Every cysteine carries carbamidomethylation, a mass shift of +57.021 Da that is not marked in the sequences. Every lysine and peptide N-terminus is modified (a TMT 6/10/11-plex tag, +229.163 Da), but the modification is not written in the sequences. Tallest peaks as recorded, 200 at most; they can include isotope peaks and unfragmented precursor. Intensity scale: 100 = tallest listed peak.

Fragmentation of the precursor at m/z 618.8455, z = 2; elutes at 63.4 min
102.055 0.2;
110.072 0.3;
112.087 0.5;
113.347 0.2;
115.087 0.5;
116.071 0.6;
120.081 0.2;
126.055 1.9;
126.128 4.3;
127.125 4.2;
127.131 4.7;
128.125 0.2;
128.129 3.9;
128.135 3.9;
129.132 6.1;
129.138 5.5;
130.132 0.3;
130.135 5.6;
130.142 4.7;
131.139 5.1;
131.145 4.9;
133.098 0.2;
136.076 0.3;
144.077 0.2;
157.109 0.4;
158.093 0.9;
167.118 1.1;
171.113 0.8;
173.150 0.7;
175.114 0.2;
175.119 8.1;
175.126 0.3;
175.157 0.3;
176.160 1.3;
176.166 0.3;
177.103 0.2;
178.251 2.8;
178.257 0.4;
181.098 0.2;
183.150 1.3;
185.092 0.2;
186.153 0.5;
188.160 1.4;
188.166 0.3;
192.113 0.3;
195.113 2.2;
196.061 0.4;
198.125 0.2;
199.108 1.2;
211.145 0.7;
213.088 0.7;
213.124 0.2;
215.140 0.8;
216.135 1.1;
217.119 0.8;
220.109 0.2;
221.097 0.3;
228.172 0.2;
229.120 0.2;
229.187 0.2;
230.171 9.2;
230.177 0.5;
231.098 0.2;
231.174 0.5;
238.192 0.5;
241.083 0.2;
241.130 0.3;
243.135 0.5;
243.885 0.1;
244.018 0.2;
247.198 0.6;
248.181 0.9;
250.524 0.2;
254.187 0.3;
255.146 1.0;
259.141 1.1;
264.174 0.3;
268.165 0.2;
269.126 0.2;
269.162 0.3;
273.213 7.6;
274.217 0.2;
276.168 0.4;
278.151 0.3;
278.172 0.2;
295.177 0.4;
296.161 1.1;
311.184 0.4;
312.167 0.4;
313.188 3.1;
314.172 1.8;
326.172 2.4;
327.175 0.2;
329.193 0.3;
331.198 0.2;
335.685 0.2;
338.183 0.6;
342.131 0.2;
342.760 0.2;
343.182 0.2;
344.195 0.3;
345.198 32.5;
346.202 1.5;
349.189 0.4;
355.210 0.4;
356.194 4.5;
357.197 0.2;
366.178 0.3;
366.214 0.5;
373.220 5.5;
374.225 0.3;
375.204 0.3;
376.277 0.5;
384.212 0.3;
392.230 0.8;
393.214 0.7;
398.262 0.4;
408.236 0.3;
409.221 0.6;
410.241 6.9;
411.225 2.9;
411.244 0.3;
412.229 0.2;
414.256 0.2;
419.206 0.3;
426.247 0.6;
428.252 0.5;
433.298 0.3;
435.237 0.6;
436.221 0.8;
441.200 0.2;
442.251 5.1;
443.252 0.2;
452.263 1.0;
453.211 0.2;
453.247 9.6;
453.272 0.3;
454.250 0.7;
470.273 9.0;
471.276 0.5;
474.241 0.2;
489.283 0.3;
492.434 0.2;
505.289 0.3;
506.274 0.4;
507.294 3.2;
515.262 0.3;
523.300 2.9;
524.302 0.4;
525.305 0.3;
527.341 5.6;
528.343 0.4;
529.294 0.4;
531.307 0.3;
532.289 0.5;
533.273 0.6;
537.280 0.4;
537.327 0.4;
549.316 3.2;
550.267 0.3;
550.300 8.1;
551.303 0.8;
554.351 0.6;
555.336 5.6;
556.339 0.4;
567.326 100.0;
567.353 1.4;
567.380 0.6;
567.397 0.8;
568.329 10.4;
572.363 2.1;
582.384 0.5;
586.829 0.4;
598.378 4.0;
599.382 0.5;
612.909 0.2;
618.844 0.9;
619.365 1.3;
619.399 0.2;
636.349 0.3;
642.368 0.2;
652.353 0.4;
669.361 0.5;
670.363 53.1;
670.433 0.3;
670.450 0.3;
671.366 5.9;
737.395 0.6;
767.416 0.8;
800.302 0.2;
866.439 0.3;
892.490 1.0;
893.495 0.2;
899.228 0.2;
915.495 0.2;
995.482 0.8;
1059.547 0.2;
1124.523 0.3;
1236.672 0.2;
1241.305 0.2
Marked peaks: 567.326: y5, 670.363: b4, 345.198: b1, 453.247: y4-NH3, 230.171: whole tag, 470.273: y4, 550.300: y5-NH3, 175.119: y1, 129.132: tag reporter, 671.366: b4 isotope, 130.135: tag reporter, 555.336: b3, 527.341: a3, 373.220: y3, 129.138: tag reporter, 442.251: b2, 131.139: tag reporter, 131.145: tag reporter, 130.142: tag reporter, 127.131: tag reporter, 356.194: y3-NH3, 126.128: tag reporter, 127.125: tag reporter, 128.129: tag reporter, 128.135: tag reporter, 549.316: y5-H2O, 326.172: int. PID, 195.113: int. PP, 346.202: b1 isotope, 183.150: int. PI-CO, 199.108: int. PT, 259.141: y2-NH3, 167.118: int. PP-CO, 296.161: int. PPT, 892.490: y8, 452.263: y4-H2O, 158.093: y1-NH3, 618.844: precursor 2+, 767.416: b5, 171.113: int. PT-CO, 551.303: y5-NH3 isotope, 454.250: y4-NH3 isotope, 211.145: int. PI, 393.214: int. PPPT, 213.088: int. DP, 471.276: y4 isotope, 231.174: whole tag isotope, 112.087: immonium R-NH3, 276.168: y2, 355.210: y3-H2O, 556.339: b3 isotope, 652.353: b4-H2O, 537.327: b3-H2O, 528.343: a3 isotope, 157.109: y1-H2O, 278.151: int. PPT-H2O, 374.225: y3 isotope, 130.132: tag reporter, 128.125: tag reporter, 357.197: y3-NH3 isotope, 642.368: a4, 181.098: int. PT-H2O, 185.092: int. DP-CO, 327.175: int. PID isotope, 443.252: b2 isotope, 414.256: a2, 893.495: y8 isotope, 229.120: int. ID
Likeliest peptide: DPIDPPPTR
Reliability: 0.99
PTMs: only the fixed ones | Calculated mass: 1235.6713 Da | Bond coverage: 8 of 8 | Taxon: Desulfitobacterium hafniense

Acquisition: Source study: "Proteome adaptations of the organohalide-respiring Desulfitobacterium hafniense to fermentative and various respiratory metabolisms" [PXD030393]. Origin (species): Desulfitobacterium hafniense DCB-2. Experimental condition: strain: DCB-2; material: cells; extract: OFF-Gel peptide fraction; fraction: 01. The enzyme used for digestion was trypsin. How were the spectra acquired? On Orbitrap Fusion Lumos, using HCD.